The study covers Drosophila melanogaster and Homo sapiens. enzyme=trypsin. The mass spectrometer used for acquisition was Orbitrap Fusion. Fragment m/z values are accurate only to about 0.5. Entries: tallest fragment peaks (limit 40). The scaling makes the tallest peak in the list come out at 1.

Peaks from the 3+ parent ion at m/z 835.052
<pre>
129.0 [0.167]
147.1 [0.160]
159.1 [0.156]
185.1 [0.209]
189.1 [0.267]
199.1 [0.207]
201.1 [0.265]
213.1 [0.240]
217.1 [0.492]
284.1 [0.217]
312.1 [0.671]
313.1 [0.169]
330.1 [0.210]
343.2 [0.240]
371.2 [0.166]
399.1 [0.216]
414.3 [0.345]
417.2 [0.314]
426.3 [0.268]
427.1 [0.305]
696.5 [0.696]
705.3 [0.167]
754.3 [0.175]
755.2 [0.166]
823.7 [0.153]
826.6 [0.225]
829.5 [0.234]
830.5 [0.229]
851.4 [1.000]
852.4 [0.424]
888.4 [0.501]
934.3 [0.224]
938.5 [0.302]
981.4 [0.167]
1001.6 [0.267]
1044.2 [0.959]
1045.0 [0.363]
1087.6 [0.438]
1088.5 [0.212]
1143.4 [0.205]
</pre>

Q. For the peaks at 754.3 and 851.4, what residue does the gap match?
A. The observed gap, 97.1, agrees with the residue mass of proline (P), 97.1.

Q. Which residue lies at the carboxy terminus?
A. K, that is, lysine.

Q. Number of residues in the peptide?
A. 23 residues long.

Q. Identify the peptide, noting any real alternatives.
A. DTLSPDVDSEDADYEPPKDAPVK
Estimated probability: 99%
Next best: none close

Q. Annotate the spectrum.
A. y1-H2O = 129.0 | y1 = 147.1 | a2 = 189.1 | b2-H2O = 199.1 | b2 = 217.1 | b3-H2O = 312.1 | b3 = 330.1 | y3 = 343.2 | b4-H2O = 399.1 | y4 = 414.3 | b4 = 417.2 | y8^2 = 426.3 | y19^3 = 696.5 | y7 = 754.3 | b15^2 = 826.6 | y8 = 851.4 | y8 13C = 852.4 | y16^2 = 888.4 | y19^2 = 1044.2 | y20^2 = 1087.6 | y10 = 1143.4

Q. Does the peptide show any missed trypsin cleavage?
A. Count: 1. Location: after K18.

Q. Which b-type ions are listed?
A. b2, b3, b4 and b15.

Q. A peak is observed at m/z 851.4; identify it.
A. m/z 851.4: y8, the last 8 residues (PPKDAPVK), charge 1+.

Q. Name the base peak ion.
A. m/z 851.4: y8, the last 8 residues (PPKDAPVK), charge 1+.